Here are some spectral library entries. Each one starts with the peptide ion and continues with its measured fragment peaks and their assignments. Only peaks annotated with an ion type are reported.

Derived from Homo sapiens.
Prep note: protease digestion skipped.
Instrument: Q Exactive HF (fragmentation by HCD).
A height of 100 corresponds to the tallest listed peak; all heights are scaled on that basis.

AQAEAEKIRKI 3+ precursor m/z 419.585
[101.07,3] Imm-Q
[102.06,14] Imm-E
[132.10,4] y1
[172.11,7] a2
[173.09,26] internal AE-CO
[182.09,3] b2-H2O
[183.08,48] b2-NH3
[200.10,45] b2
[201.09,41] internal AE
[240.13,7] internal EK-H2O
[258.14,3] internal EK
[260.20,6] y2
[271.14,3] b3
[272.12,10] internal AEA
[285.20,1] internal RK
[320.73,2] y5-NH3++
[329.24,10] y5++
[383.16,6] b4-NH3
[384.76,4] y6-H2O++
[393.76,6] y6++
[398.29,3] y3-H2O
[401.17,3] internal AEAE
[416.30,14] y3
[429.28,38] y7++
[484.80,16] y8-H2O++
[493.80,18] y8++
[520.32,5] y9-H2O++
[520.81,3] y9-NH3++
[526.38,2] internal KIRK
[529.32,100] y9++
[529.38,20] y4
[554.81,1] b10-NH3++
[584.35,13] y10-H2O++
[584.84,73] y10-NH3++
[593.35,9] y10++
[657.48,24] y5
[786.52,14] y6
[857.56,18] y7
[986.59,3] y8
Confidence: 0.99

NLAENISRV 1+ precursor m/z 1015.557
[84.04,5] Imm-E-H2O
[86.10,10] Imm-L/I
[112.09,6] Imm-R-NH3
[200.14,13] a2
[228.13,27] b2
[274.19,7] y2
[299.17,15] b3
[315.13,12] internal AEN
[361.22,7] y3
[428.22,16] b4
[457.28,7] y4-NH3
[474.30,11] y4
[525.23,16] b5-NH3
[542.26,20] b5
[571.32,14] y5-NH3
[588.35,72] y5
[638.32,16] b6-NH3
[655.34,32] b6
[898.47,27] b8
[901.50,5] y8
[997.54,16] p-H2O
[998.53,100] p-NH3
Confidence: 0.99

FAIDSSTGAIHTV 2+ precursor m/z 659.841
[110.07,46] Imm-H
[120.08,100] Imm-F
[157.13,18] internal AI-CO
[161.09,6] internal ST-CO
[185.13,9] internal AI
[189.09,3] internal ST
[191.12,66] a2
[201.12,14] y2-H2O
[203.07,6] internal DS
[211.12,3] internal HT-CO
[219.11,100] b2
[219.13,10] y2
[229.12,15] internal ID
[239.11,7] internal HT
[251.15,7] internal IH
[300.16,6] internal AID
[332.20,6] b3
[338.18,22] y3-H2O
[356.19,37] y3
[447.22,8] b4
[451.27,3] y4-H2O
[469.27,7] y4
[540.32,5] y5
[579.33,6] y6-H2O
[597.34,14] y6
[698.38,13] y7
[785.42,12] y8
[854.44,8] y9-H2O
[872.44,20] y9
[969.46,11] y10-H2O
[987.47,35] y10
[1082.55,6] y11-H2O
Confidence: 0.99